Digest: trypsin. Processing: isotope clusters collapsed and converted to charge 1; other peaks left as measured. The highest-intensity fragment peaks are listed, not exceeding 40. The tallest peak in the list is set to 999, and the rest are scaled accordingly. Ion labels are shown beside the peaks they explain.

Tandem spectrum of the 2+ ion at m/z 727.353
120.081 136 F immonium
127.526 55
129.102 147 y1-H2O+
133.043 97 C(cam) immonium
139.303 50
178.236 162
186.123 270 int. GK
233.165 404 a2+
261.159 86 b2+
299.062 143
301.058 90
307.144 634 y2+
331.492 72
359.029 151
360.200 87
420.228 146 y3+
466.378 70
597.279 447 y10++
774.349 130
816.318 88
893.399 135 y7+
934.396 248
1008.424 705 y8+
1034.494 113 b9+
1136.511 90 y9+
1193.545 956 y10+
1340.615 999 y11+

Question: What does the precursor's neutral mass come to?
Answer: M = (m/z − 1.00728) × 2 = 1452.691 Da.

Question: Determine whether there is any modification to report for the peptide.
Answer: Reportable modification: yes; carbamidomethylation on C11.

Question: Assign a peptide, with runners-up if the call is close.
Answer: IFGKDDQTEIC(cam)K (confident, 99%)

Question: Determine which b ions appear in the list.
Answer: b2 and b9.

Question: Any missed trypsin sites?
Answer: Uncut after K4; total 1.

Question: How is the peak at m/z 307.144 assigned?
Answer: m/z 307.144: y2+, the last 2 residues (CK), charge 1+.

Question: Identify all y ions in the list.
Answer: y2, y3, y7, y8, y9, y10 and y11.